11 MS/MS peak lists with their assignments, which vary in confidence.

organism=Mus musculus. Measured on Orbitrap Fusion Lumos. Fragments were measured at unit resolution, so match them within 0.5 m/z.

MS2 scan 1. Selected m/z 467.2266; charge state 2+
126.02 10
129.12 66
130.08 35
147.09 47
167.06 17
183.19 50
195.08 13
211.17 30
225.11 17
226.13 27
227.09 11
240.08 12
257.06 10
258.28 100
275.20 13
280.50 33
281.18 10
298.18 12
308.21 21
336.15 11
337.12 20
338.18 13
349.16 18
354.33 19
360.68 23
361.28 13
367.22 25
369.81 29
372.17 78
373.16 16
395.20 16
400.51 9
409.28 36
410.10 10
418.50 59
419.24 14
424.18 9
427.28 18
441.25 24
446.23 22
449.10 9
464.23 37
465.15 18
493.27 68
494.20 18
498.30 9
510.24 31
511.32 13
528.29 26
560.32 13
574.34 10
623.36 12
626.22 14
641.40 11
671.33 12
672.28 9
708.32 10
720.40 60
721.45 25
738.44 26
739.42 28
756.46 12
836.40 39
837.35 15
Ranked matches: {"LPPSS(ph)PQK": 0.75, "LPPS(ph)SPQK": 0.20}
Precursor neutral mass: 932.439 Da
Identified fragments under the best match: 129.12 -> y1-H2O; 147.09 -> y1; 183.19 -> a2; 211.17 -> b2; 257.06 -> y2-H2O; 275.20 -> y2; 308.21 -> b3; 372.17 -> y3; 373.16 -> y3 isotope; 395.20 -> b4; 418.50 -> p-H3PO4^2+; 441.25 -> y4-H3PO4; 464.23 -> b5-H3PO4; 528.29 -> y5-H3PO4; 626.22 -> y5

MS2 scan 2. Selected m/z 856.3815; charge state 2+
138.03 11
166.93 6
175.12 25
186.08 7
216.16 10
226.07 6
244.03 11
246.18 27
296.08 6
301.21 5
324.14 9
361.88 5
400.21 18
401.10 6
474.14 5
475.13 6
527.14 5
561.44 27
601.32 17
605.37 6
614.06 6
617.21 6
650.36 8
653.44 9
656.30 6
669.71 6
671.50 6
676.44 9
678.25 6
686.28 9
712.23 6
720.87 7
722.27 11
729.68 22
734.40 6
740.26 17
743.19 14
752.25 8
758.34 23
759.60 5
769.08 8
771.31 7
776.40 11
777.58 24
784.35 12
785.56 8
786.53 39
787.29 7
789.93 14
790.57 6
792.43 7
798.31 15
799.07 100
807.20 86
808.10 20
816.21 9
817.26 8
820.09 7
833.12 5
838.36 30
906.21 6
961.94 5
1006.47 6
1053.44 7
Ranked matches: {"GWRPSS(ph)REDSVEAR": 0.50, "GWRPS(ph)SREDSVEAR": 0.45}
Precursor neutral mass: 1710.748 Da
Identified fragments under the best match: 175.12 -> y1; 216.16 -> a2; 226.07 -> b2-H2O; 244.03 -> b2; 246.18 -> y2; 400.21 -> b3; 401.10 -> b3 isotope; 474.14 -> y4; 561.44 -> y5; 653.44 -> b6-H3PO4; 676.44 -> y6; 734.40 -> b6-NH3; 807.20 -> p-H3PO4^2+; 1053.44 -> b9-H3PO4

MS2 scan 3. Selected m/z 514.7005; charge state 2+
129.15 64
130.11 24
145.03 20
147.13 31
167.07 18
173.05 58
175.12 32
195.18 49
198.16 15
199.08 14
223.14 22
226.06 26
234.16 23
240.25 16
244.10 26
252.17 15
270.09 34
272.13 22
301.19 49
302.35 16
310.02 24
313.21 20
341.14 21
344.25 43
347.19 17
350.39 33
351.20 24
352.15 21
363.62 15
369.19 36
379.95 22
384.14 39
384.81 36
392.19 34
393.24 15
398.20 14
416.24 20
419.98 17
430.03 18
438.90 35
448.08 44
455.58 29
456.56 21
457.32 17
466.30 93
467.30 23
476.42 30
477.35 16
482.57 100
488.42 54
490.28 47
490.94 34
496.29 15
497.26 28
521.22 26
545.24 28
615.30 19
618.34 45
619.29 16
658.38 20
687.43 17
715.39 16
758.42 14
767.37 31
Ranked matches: {"DGAS(ph)PEGTSK": 0.99}
Elemental formula: C37H62N11O21P
Intensity explained: 23%
Precursor neutral mass: 1027.386 Da
Residues the ladder does not order: D1-G2, G7-T8
Identified fragments: 129.15 -> y1-H2O; 145.03 -> a2; 147.13 -> y1; 173.05 -> b2; 226.06 -> b3-H2O; 234.16 -> y2; 244.10 -> b3; 313.21 -> b4-H3PO4; 392.19 -> y4; 521.22 -> y5; 618.34 -> y6; 619.29 -> y6 isotope; 687.43 -> y7-H3PO4; 758.42 -> y8-H3PO4

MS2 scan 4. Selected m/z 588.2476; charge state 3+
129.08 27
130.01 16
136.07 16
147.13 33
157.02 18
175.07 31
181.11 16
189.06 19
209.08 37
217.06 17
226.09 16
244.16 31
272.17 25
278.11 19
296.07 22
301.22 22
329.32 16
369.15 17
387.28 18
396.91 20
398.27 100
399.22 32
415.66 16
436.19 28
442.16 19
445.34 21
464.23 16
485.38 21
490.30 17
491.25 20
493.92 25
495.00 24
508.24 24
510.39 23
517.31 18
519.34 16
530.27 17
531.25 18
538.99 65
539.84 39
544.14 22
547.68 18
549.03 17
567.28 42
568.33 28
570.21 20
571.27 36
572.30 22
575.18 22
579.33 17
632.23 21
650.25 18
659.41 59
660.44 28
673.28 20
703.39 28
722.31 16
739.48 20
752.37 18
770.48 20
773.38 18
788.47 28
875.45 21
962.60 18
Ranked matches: {"AHS(ph)PAEGASSESSSPGPK": 0.75, "AHSPAEGAS(ph)SESSSPGPK": 0.20}
Precursor neutral mass: 1761.721 Da
Identified fragments under the best match: 129.08 -> y1-H2O; 147.13 -> y1; 181.11 -> a2; 209.08 -> b2; 244.16 -> y2; 278.11 -> b3-H3PO4; 301.22 -> y3; 398.27 -> y4; 399.22 -> y4 isotope; 485.38 -> y5; 517.31 -> y11^2+; 544.14 -> b5; 572.30 -> y6; 575.18 -> b6-H3PO4; 632.23 -> b7-H3PO4; 659.41 -> y7; 660.44 -> y7 isotope; 673.28 -> b6; 703.39 -> b8-H3PO4; 788.47 -> y8; 875.45 -> y9; 962.60 -> y10

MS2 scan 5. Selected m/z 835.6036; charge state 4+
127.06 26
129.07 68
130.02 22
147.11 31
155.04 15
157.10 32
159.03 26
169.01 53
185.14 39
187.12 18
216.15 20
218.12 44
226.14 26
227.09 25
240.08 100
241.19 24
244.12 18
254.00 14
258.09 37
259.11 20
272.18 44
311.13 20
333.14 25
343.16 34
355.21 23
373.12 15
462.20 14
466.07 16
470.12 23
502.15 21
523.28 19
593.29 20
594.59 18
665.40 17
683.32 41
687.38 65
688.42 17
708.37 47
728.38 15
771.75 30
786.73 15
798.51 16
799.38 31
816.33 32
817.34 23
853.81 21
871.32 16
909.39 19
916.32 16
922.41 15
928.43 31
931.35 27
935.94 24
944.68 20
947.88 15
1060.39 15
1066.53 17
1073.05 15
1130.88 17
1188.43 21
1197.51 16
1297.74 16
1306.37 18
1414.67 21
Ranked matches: {"VSALAGPS(ph)SDDENEEESKPEKEDEPQEDAK": 0.45, "VSALAGPSS(ph)DDENEEESKPEKEDEPQEDAK": 0.35, "VSALAGPSSDDENEEES(ph)KPEKEDEPQEDAK": 0.15}
Precursor neutral mass: 3338.385 Da
Identified fragments under the best match: 129.07 -> y1-H2O; 147.11 -> y1; 159.03 -> a2; 169.01 -> b2-H2O; 187.12 -> b2; 218.12 -> y2; 240.08 -> b3-H2O; 258.09 -> b3; 333.14 -> y3; 462.20 -> y4; 665.40 -> b8-H3PO4; 687.38 -> y6; 688.42 -> y6 isotope; 816.33 -> y7; 931.35 -> y8; 944.68 -> y16^2+; 947.88 -> y24^3+; 1060.39 -> y9; 1188.43 -> y10 or y20^2+; 1306.37 -> b13-NH3; 1414.67 -> y12

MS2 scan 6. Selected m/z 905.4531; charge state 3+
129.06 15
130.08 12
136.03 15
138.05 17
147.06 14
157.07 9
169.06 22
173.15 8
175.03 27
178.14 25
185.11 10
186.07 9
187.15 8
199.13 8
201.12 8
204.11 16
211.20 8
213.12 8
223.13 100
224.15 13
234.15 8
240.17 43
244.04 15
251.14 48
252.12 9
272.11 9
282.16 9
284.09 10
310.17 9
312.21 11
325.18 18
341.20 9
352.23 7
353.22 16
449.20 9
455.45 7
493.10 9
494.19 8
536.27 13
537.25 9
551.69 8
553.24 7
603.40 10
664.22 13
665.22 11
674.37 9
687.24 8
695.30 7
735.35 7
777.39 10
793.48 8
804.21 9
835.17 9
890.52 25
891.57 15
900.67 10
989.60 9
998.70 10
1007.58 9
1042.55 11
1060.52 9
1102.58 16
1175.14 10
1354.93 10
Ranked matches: {"HIPAALPVSGTLSS(ph)SNPDLLQSHHR": 0.35, "HIPAALPVSGTLSSS(ph)NPDLLQSHHR": 0.25, "HIPAALPVS(ph)GTLSSSNPDLLQSHHR": 0.20, "HIPAALPVSGTLS(ph)SSNPDLLQSHHR": 0.10}
Precursor neutral mass: 2713.337 Da
Identified fragments under the best match: 157.07 -> y1-H2O or y2^2+; 175.03 -> y1; 223.13 -> a2; 251.14 -> b2; 312.21 -> y2; 449.20 -> y3; 536.27 -> y4; 603.40 -> b6; 664.22 -> y5; 687.24 -> y12-H3PO4^2+; 777.39 -> y6; 890.52 -> y7; 891.57 -> y7 isotope; 1007.58 -> y19-H3PO4^2+; 1102.58 -> y9; 1175.14 -> y22-H2O^2+

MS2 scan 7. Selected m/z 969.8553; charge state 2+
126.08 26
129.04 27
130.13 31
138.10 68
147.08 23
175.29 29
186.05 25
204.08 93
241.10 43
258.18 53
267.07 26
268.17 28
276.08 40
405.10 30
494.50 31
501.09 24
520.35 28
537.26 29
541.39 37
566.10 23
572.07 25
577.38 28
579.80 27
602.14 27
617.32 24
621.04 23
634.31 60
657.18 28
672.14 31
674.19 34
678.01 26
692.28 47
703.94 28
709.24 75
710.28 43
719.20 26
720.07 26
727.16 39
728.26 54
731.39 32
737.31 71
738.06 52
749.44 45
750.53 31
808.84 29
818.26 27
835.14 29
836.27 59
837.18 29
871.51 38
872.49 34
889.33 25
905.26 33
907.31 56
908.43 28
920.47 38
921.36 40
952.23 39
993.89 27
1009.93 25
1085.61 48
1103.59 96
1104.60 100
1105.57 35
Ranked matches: {"GNS(ph)DDEHPVASDNDEEK via the M+1 peak": 0.99}
Elemental formula: C72H109N22O39P
Intensity explained: 33%
Precursor neutral mass: 1937.696 Da (M+1 peak)
Residues the ladder does not order: G1-E6, P8-V9
Identified fragments: 129.04 -> y1-H2O; 147.08 -> y1; 241.10 -> b3-H3PO4; 276.08 -> y2; 405.10 -> y3; 520.35 -> y4; 617.32 -> y5-NH3; 621.04 -> y11^2+; 634.31 -> y5; 737.31 -> b7-H3PO4; 749.44 -> y6; 818.26 -> b7-NH3 or y7-H2O; 835.14 -> b7; 836.27 -> y7; 837.18 -> y7 isotope; 889.33 -> y8-H2O; 907.31 -> y8; 908.43 -> y8 isotope; 920.47 -> p-H3PO4^2+; 1103.59 -> y10

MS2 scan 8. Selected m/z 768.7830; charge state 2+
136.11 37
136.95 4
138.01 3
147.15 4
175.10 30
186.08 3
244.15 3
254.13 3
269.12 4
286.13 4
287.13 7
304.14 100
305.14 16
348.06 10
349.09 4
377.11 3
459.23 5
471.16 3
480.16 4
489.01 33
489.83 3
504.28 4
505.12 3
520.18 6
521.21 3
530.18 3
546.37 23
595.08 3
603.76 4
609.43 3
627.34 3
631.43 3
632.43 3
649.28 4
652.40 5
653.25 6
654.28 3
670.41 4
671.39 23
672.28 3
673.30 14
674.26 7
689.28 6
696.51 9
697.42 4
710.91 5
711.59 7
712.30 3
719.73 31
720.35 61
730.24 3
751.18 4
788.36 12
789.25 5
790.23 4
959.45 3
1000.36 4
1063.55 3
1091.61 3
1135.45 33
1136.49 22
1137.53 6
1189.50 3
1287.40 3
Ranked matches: {"YS(ph)DDGNRETDER": 0.99}
Elemental formula: C56H86N19O30P
Intensity explained: 51%
Precursor neutral mass: 1535.551 Da
Residues the ladder does not order: Y1-S2, G5-R7, E8-D10
Identified fragments: 175.10 -> y1; 286.13 -> y2-H2O; 287.13 -> y2-NH3; 304.14 -> y2; 348.06 -> b3-H3PO4; 489.01 -> y8^2+; 546.37 -> y9^2+; 603.76 -> y10^2+; 649.28 -> y5; 719.73 -> p-H3PO4^2+; 788.36 -> y6-NH3; 789.25 -> y6-NH3 isotope; 959.45 -> y8-NH3; 1000.36 -> b8-NH3; 1091.61 -> y9; 1135.45 -> b10-H3PO4; 1136.49 -> b10-H3PO4 isotope; 1189.50 -> y10-NH3

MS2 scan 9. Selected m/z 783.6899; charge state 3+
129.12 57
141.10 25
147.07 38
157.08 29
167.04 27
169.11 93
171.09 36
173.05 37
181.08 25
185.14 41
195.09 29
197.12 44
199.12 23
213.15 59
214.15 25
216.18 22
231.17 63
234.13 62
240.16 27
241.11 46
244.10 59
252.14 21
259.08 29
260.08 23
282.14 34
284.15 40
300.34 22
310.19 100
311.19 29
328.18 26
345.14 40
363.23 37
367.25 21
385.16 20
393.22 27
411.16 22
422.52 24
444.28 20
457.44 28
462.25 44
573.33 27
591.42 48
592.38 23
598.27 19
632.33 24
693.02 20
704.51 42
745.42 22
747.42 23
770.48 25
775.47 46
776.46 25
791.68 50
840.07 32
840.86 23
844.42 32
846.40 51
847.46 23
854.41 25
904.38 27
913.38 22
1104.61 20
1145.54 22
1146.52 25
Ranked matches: no reliable match
Precursor neutral mass: 2348.048 Da

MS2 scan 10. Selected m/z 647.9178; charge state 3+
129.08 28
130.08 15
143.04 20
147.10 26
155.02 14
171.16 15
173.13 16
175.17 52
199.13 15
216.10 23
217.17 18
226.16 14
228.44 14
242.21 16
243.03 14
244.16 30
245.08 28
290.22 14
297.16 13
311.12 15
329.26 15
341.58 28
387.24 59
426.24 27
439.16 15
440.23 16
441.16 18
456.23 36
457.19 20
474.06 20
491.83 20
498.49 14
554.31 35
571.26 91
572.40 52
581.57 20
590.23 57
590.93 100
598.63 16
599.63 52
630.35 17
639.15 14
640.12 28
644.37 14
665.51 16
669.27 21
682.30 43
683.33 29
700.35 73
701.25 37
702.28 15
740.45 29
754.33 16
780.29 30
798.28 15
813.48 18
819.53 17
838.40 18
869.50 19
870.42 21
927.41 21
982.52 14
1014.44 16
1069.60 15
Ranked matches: {"GPSSQEDESGGLEDS(ph)PDR": 0.99}
Elemental formula: C72H113N22O39P
Intensity explained: 34%
Precursor neutral mass: 1940.732 Da
Residues the ladder does not order: G1-P2, Q5-L12
Identified fragments: 155.02 -> b2; 175.17 -> y1; 242.21 -> b3; 290.22 -> y2; 329.26 -> b4; 387.24 -> y3; 440.23 -> b5-NH3; 456.23 -> y4-H3PO4 or y7^2+; 554.31 -> y4; 571.26 -> y5-H3PO4; 669.27 -> y5; 700.35 -> y6-H3PO4; 780.29 -> y6-H2O; 798.28 -> y6; 813.48 -> y7-H3PO4; 870.42 -> y8-H3PO4; 927.41 -> y9-H3PO4; 1014.44 -> y10-H3PO4 or b11-NH3

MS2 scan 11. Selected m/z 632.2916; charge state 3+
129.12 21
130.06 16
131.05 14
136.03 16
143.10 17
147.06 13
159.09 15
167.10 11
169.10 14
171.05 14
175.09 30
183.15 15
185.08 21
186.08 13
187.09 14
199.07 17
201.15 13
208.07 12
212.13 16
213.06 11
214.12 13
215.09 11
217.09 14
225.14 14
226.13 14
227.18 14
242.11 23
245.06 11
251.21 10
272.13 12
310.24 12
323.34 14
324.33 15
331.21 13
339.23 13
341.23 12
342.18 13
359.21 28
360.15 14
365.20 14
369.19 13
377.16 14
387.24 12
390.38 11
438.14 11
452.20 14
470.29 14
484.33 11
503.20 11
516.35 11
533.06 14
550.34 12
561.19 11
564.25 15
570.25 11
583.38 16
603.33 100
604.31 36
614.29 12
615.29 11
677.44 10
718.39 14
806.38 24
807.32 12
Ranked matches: {"LQPSSS(ph)PETGLDPFPSR": 0.45, "LQPSSSPET(ph)GLDPFPSR": 0.25, "LQPSS(ph)SPETGLDPFPSR": 0.10, "LQPS(ph)SSPETGLDPFPSR": 0.10}
Precursor neutral mass: 1893.853 Da
Identified fragments under the best match: 175.09 -> y1; 225.14 -> b2-NH3; 242.11 -> b2; 339.23 -> b3; 359.21 -> y3; 603.33 -> y5; 604.31 -> y5 isotope; 718.39 -> y6